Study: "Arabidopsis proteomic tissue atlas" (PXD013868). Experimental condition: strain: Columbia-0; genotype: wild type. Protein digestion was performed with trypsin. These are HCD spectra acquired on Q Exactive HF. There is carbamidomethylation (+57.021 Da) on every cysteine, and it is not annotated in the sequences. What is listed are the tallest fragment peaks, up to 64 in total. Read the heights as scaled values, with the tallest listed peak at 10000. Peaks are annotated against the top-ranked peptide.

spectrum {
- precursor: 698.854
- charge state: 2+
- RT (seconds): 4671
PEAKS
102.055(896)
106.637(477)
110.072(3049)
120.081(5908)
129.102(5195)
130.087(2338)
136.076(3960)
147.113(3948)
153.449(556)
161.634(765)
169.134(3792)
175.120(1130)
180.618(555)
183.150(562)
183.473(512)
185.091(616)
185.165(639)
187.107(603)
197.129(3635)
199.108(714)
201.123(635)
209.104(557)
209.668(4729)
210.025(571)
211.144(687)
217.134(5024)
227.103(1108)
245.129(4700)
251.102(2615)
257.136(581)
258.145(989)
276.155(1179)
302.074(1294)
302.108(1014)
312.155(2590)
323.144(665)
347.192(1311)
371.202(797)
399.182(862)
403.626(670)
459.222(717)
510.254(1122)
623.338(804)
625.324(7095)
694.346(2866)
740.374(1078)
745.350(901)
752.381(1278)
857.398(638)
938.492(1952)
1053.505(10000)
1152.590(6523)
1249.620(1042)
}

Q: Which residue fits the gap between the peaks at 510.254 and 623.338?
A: The step is 113.084; leucine or isoleucine (L/I) has residue mass 113.084 and matches it.

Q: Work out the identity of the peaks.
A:
y1: 147.113
y2: 276.155
y3: 347.192
y4: 510.254
y5: 623.338
y6: 752.381
y8: 938.492
y9: 1053.505
y10: 1152.590
y11: 1249.620
y11 2+: 625.324
b2: 245.129
b4: 459.222
y1-H2O: 129.102
y1-NH3: 130.087
y2-H2O: 258.145
a2: 217.134
int PV-CO: 169.134
int SV: 187.107
int PV: 197.129
int PVD: 312.155
E immonium: 102.055
F immonium: 120.081
Y immonium: 136.076

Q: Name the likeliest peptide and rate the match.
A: FPVDSVELYAEK [0.99]

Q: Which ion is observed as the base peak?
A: m/z 1053.505 is identified as y9, representing the last 9 residues (DSVELYAEK), charge 1+.